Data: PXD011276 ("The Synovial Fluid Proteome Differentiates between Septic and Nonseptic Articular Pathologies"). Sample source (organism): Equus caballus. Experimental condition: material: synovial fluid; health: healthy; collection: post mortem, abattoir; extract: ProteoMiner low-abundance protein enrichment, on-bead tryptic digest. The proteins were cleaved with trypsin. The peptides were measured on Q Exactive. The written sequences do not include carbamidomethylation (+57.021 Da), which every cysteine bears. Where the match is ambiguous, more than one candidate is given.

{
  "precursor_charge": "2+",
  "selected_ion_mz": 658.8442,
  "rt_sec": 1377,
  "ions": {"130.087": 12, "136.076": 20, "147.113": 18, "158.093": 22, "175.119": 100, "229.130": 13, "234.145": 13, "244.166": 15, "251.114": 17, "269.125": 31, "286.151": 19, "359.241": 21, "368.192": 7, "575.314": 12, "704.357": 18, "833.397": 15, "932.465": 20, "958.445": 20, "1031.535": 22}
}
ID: ERVVEESELAR
Match probability: 99%
PTMs: none
Chemical formula: C54H93N17O21
Error: +0.5 ppm
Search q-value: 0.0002
From protein: Complement component C9 (C9, P48770)
Species: Equus caballus
Measured neutral mass: 1315.674 Da
Residues the ladder does not order: E1-R2, S7-E8, L9-A10
Interpreted peaks:
158.093 → y1-NH3
175.119 → y1
229.130 → y2-NH3
269.125 → b2-NH3
286.151 → b2
359.241 → y3
368.192 → b3-NH3
575.314 → y5
704.357 → y6
833.397 → y7
932.465 → y8
958.445 → b8
1031.535 → y9